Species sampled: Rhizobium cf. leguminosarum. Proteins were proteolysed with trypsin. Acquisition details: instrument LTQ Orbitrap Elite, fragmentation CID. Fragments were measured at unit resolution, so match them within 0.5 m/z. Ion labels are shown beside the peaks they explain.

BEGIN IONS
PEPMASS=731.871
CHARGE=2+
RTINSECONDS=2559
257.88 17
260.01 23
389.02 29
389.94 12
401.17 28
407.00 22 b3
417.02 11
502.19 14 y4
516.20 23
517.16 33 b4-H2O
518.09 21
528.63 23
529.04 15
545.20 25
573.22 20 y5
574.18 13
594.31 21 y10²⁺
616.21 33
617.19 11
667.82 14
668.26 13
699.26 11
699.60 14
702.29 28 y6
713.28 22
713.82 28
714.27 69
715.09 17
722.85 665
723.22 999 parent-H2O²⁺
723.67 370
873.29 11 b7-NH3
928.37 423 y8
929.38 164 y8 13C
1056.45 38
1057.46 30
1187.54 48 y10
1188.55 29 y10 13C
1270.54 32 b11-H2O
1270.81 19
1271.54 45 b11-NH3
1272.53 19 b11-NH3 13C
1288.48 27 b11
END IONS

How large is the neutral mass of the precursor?
First m/z − 1.00728, then × 2: 1461.727 Da.

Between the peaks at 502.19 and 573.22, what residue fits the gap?
The interval measures 71.03 and matches alanine (A), residue mass 71.04.

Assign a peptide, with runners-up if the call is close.
QFMKPEEALVDR
Estimated probability: 99%